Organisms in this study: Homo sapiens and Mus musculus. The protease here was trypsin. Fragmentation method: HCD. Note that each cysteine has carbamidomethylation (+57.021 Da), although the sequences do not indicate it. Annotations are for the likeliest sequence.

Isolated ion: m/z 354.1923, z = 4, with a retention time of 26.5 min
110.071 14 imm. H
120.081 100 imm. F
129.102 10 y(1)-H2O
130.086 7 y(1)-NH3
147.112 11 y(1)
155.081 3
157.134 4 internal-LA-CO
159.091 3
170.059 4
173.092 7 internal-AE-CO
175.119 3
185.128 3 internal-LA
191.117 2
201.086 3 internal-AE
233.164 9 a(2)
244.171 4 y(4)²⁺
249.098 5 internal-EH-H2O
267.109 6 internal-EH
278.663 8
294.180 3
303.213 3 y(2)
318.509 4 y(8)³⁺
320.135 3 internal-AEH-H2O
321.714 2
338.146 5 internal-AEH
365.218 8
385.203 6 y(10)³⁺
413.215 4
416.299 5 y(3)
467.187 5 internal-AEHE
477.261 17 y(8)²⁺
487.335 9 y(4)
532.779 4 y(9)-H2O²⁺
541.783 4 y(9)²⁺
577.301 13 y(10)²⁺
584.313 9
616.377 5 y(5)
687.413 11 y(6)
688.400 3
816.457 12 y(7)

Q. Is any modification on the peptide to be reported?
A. None to report.

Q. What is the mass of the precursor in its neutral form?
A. 1412.740 Da, which is the difference m/z − 1.00728 multiplied by 4.

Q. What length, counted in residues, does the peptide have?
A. It contains 12 residues.

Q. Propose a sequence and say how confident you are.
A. FLAEHEAEALRK
P(correct): 99%

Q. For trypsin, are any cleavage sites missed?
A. 1, after R11.

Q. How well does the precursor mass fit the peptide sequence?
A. The calculated value is m/z 354.1926, and the resulting error is -0.8 ppm.

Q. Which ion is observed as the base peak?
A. Ion imm. F is the peak at m/z 120.081: the immonium ion of phenylalanine.